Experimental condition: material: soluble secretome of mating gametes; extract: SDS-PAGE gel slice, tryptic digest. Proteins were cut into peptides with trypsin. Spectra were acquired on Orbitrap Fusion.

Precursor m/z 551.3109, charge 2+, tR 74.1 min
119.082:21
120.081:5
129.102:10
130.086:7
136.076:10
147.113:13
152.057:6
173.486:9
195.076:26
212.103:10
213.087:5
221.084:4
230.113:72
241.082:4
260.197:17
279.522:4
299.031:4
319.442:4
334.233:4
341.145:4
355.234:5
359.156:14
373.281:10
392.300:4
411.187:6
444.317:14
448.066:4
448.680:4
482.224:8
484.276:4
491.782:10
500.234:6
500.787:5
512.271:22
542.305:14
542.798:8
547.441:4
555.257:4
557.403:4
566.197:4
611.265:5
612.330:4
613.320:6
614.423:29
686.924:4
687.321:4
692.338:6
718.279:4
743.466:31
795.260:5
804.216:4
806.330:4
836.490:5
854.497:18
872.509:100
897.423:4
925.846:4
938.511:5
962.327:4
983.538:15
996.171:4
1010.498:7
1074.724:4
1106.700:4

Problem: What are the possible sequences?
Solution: TQEEGLALLK
ID confidence: secure

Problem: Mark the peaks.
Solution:
| m/z | ion |
|---|---|
| 129.102 | y1-H2O |
| 130.086 | y1-NH3 |
| 147.113 | y1 |
| 212.103 | b2-H2O |
| 213.087 | b2-NH3 |
| 230.113 | b2 |
| 260.197 | y2 |
| 341.145 | b3-H2O |
| 355.234 | int(GLAL) |
| 359.156 | b3 |
| 373.281 | y3 |
| 444.317 | y4 |
| 491.782 | y9-H2O^2+ |
| 500.787 | y9^2+ |
| 542.305 | parent-H2O^2+ |
| 542.798 | parent-NH3^2+ |
| 557.403 | y5 |
| 614.423 | y6 |
| 743.466 | y7 |
| 854.497 | y8-H2O |
| 872.509 | y8 |
| 983.538 | y9-NH3 |

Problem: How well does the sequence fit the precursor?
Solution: Expected m/z 551.3111; deviation -0.4 ppm.